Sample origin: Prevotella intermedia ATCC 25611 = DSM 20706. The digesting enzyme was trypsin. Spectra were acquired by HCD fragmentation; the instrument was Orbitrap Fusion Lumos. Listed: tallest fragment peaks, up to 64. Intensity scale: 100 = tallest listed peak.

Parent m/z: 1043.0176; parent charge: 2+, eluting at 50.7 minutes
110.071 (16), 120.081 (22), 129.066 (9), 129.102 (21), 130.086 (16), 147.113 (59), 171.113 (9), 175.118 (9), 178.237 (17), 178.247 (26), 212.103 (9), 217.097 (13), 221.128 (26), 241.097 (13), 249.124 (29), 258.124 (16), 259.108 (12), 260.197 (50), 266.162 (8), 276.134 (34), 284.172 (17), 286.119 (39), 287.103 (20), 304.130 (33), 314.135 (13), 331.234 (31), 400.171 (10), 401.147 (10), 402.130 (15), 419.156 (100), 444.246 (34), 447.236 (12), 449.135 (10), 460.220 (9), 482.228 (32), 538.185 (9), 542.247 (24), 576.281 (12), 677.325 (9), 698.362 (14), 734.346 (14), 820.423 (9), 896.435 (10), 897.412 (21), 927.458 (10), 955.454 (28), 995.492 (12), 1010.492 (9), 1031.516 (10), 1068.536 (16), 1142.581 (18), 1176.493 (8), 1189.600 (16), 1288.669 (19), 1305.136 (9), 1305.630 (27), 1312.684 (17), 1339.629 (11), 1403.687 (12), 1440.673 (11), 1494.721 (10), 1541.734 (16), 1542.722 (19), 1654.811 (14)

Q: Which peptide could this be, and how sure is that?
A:
* TFATGIAGFSHVVDSIC(triox)AIK 0.90

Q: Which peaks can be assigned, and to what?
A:
immonium H: 110.071
immonium F: 120.081
y1-18: 129.102
y1-17: 130.086
y1: 147.113
a2: 221.128
b2: 249.124
y2: 260.197
int(AGF): 276.134
y3: 331.234
b5-18: 460.220
y4: 482.228
y8: 896.435
b12: 1189.600
b13: 1288.669
b14: 1403.687
y14: 1494.721

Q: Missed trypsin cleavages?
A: No site was missed.